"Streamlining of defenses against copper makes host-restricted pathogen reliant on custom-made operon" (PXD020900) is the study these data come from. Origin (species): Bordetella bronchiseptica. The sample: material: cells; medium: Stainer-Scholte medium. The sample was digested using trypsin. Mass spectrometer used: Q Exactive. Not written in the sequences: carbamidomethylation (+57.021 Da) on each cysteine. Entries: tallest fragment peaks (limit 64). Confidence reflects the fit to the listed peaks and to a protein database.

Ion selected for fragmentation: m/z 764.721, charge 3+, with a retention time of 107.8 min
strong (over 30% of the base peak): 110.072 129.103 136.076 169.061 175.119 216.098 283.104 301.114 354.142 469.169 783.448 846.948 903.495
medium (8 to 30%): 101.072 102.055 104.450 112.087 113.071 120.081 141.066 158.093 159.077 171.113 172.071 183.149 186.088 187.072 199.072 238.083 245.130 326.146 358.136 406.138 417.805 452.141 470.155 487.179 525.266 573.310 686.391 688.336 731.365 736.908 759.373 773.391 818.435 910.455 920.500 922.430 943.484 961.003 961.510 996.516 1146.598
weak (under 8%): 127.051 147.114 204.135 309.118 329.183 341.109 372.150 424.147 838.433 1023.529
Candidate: EGNADIGYGLRPEHPLQQAAR
Est. probability: 99%
Modified residues: none | Elemental formula: C98H154N32O32 | Bond coverage: 13 of 20 | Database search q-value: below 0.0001 | Protein: Periplasmic nitrate reductase (napA, Q7WIQ1) | Taxon: Bordetella bronchiseptica
What each peak is: 283.104 = b3-H2O, 846.948 = y15(2+), 175.119 = y1, 110.072 = imm(H), 783.448 = y7, 169.061 = b2-H2O, 301.114 = b3, 354.142 = b4-H2O, 469.169 = b5-H2O, 136.076 = imm(Y), 903.495 = y16(2+), 186.088 = int(NA), 961.510 = y17(2+) M+1, 187.072 = b2, 1146.598 = y10, 573.310 = y5, 102.055 = a1, 172.071 = int(GN), 112.087 = imm(R-NH3), 961.003 = y17(2+), 159.077 = a2, 920.500 = y8, 818.435 = y14(2+), 101.072 = imm(Q), 487.179 = b5, 158.093 = y1-NH3, 736.908 = y13(2+), 470.155 = b5-NH3, 686.391 = y6, 996.516 = y18(2+), 171.113 = int(IG), 358.136 = int(GNAD), 838.433 = y15-NH3(2+), 372.150 = b4